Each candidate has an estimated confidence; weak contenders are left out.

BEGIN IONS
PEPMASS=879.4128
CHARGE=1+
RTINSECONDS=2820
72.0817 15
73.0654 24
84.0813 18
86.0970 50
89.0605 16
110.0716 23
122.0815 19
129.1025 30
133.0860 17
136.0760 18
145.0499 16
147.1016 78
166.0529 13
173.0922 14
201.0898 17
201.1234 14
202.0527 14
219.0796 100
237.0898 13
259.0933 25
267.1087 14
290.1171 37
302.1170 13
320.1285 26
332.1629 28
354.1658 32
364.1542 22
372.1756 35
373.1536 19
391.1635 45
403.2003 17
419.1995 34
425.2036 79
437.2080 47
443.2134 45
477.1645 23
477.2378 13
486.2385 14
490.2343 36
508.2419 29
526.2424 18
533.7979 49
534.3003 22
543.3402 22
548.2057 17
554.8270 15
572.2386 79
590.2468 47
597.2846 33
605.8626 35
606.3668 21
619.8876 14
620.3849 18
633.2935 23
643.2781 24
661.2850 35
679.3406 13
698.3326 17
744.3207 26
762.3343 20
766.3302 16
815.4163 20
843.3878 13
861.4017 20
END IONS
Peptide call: EEIAM[Oxidation]ATV [firm]
Elemental formula: C36H62N8O15S
Theoretical neutral mass: 878.4055 Da
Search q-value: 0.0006
Neutral mass: 878.406 Da
Order not fixed by the main ion series: none
Fragment annotation: imm(V) at 72.08, imm(L/I) at 86.10, y(2)-H2O at 201.12, b(2) at 259.09, internal AM[Oxidation]A at 290.12, internal M[Oxidation]AT-H2O at 302.12, internal M[Oxidation]AT at 320.13, internal IAM[Oxidation] at 332.16, b(3) at 372.18, internal AM[Oxidation]AT at 391.16, internal IAM[Oxidation]A at 403.20, y(4)-H2O at 419.20, b(4)-H2O at 425.20, y(4) at 437.21, b(4) at 443.21, y(5)-H2O at 490.23, y(5) at 508.24, b(5)-H2O at 572.24, b(5) at 590.25, b(6)-CH4SO at 597.28, a(6) at 633.29, b(6)-H2O at 643.28, b(6) at 661.29, b(7)-CH4SO at 698.33, b(7)-H2O at 744.32, b(7) at 762.33, p-CH4SO at 815.42, p-H2O at 861.40

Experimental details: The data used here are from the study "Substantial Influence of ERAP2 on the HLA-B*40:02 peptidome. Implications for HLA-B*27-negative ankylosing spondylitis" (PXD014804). Sample organism: Homo sapiens. HLA class I peptides immunopurified from 1x10^9 cells with W6/32 antibody, eluted with 1% TFA, 5 kDa filtered; Reprosil C18-Aqua capillary column, 180 min 7-40% acetonitrile gradient, Q Exactive Plus data-dependent MS/MS. Sample conditions: strain: HMy2.C1R transfected with HLA-B*40:02; material: B lymphoblastoid cells; extract: HLA class I-bound peptides (W6/32 immunoaffinity, acid elution). The peptides under study were measured in the absence of a protease digestion step. Acquired with HCD fragmentation.